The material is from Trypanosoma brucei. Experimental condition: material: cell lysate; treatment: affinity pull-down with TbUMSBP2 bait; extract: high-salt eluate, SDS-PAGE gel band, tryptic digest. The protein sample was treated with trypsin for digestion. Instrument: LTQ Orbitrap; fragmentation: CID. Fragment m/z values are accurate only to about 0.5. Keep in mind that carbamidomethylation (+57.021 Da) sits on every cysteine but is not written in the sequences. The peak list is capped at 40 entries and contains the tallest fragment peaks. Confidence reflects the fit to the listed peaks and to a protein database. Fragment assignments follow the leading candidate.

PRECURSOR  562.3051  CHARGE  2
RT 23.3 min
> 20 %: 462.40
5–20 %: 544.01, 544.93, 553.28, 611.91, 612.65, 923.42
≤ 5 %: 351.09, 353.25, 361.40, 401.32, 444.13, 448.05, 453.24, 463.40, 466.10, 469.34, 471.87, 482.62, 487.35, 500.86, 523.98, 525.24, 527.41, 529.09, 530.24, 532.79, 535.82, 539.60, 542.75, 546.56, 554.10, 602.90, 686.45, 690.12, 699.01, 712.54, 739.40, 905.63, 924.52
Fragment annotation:
- y4, 525.24
- y6 +TL, 739.40
- y8 +PS, 923.42
- y8++, 462.40
- prec-H2O++, 553.28
- y8 M+1, 924.52
Matches:
1) LSPSTLTYNK, probability 0.75
Observed mass: 1122.596 Da